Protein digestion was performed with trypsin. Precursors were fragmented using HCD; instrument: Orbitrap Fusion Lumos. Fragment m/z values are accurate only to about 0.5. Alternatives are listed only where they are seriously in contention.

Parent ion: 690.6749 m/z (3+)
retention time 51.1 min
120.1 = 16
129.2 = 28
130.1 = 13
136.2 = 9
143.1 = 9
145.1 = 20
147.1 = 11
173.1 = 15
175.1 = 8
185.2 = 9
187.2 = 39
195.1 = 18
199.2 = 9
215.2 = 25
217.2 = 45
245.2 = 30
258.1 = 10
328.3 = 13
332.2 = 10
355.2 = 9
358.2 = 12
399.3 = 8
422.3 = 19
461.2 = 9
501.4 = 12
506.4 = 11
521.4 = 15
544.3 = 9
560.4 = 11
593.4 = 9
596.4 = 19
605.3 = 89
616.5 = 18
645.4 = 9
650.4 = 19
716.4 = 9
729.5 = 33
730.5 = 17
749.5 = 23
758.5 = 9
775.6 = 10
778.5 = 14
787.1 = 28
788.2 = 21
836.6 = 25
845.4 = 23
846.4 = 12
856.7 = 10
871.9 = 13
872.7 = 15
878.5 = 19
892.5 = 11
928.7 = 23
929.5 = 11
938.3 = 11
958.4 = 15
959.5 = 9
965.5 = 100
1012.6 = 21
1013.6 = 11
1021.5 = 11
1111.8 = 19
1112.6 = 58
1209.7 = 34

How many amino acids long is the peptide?
Residues: 19.

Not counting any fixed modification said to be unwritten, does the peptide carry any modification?
No.

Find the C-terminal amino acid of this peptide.
It is arginine (R).

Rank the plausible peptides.
TLLAVGGWNHENANSPFSR
Conf.: confident

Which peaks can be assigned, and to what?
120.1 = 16 [Imm-F]
129.2 = 28 [?]
130.1 = 13 [?]
136.2 = 9 [?]
143.1 = 9 [?]
145.1 = 20 [?]
147.1 = 11 [?]
173.1 = 15 [?]
175.1 = 8 [y1]
185.2 = 9 [?]
187.2 = 39 [a2]
195.1 = 18 [?]
199.2 = 9 [?]
215.2 = 25 [b2]
217.2 = 45 [?]
245.2 = 30 [y2-NH3]
258.1 = 10 [?]
328.3 = 13 [b3]
332.2 = 10 [?]
355.2 = 9 [?]
358.2 = 12 [?]
399.3 = 8 [b4]
422.3 = 19 [?]
461.2 = 9 [?]
501.4 = 12 [?]
506.4 = 11 [y4]
521.4 = 15 [?]
544.3 = 9 [?]
560.4 = 11 [?]
593.4 = 9 [y5]
596.4 = 19 [?]
605.3 = 89 [?]
616.5 = 18 [?]
645.4 = 9 [?]
650.4 = 19 [?]
716.4 = 9 [?]
729.5 = 33 [y12^2+]
730.5 = 17 [?]
749.5 = 23 [?]
758.5 = 9 [y13^2+]
775.6 = 10 [?]
778.5 = 14 [y7]
787.1 = 28 [y14^2+]
788.2 = 21 [?]
836.6 = 25 [y15^2+]
845.4 = 23 [?]
846.4 = 12 [?]
856.7 = 10 [?]
871.9 = 13 [y16^2+]
872.7 = 15 [?]
878.5 = 19 [?]
892.5 = 11 [y8]
928.7 = 23 [y17^2+]
929.5 = 11 [?]
938.3 = 11 [?]
958.4 = 15 [?]
959.5 = 9 [?]
965.5 = 100 [?]
1012.6 = 21 [?]
1013.6 = 11 [?]
1021.5 = 11 [y9]
1111.8 = 19 [?]
1112.6 = 58 [?]
1209.7 = 34 [?]

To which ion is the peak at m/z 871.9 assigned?
m/z 871.9 is due to y16^2+, that is, the last 16 residues (AVGGWNHENANSPFSR), charge 2+.

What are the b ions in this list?
b2, b3 and b4.

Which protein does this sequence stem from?
GH18 domain-containing protein (A0A913YJQ2), residues 91 to 109.

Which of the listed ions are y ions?
y1, y4, y5, y7, y8, y9, y12, y13, y14, y15, y16 and y17.